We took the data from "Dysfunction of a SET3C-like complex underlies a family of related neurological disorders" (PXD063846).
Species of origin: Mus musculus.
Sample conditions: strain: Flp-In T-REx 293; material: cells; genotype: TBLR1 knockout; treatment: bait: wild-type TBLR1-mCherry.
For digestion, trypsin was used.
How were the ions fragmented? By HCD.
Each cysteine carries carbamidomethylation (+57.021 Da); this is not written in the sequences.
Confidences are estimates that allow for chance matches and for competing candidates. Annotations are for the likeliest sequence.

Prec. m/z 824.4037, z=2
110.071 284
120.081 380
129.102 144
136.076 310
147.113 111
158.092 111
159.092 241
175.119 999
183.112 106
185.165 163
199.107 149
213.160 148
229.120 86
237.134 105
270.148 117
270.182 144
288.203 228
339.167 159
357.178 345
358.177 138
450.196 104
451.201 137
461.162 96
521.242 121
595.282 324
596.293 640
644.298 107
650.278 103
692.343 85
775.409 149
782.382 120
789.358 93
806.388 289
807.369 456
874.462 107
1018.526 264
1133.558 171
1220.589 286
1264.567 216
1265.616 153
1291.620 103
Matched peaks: y1-NH3 (158.092), y1 (175.119), b2 (199.107), b3 (270.148), y2 (288.203), b4-H2O (339.167), b4 (357.178), y6 (775.409), y9 (1018.526), y10 (1133.558), y11 (1220.589), y12 (1291.620)
Peptide: (+42.01)-VGASASDGSVCVLDLR
Confidence in the match: 0.85
Other contenders: anything else [0.15]
Modifications: acetylation on the N-terminus; Formula: C67H114N20O26S; Calculated monoisotopic mass: 1646.7934 Da; Mass error: -0.3 ppm; Intensity explained: 36%; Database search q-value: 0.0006; Precursor neutral mass: 1646.793 Da